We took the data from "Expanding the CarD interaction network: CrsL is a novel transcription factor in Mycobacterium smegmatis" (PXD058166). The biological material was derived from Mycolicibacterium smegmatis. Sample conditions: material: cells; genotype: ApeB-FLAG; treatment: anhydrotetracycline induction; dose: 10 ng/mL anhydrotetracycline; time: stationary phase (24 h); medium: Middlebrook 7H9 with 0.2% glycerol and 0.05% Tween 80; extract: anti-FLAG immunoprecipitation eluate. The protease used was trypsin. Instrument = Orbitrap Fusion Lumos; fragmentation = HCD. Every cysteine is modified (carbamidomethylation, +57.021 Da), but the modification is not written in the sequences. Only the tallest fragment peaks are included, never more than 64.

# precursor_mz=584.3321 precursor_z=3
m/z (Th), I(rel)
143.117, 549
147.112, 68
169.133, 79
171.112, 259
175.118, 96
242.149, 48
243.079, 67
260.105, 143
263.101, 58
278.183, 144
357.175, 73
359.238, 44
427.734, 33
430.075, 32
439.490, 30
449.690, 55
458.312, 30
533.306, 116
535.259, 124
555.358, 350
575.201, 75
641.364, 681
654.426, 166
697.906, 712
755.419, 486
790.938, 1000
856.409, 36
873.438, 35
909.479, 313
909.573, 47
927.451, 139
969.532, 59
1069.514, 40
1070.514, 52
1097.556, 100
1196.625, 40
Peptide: GLADLGVRAEDVPVLAR
Estimated confidence: high, 99%
Modified residues: none; Molecular formula: C76H131N23O24; Calculated mass: 1749.9737 Da; Measured neutral mass: 1749.974 Da; Order not fixed by the main ion series: G1-L2, G6-R8, A9-D11, P13-V14, L15-A16
Peak identities:
143.117 a2
171.112 b2
175.118 y1
242.149 b3
278.183 y5++
357.175 b4
359.238 y3
555.358 y5
641.364 y12++
654.426 y6
697.906 y13++
755.419 y14++
790.938 y15++
969.532 y9
1097.556 b11
1196.625 b12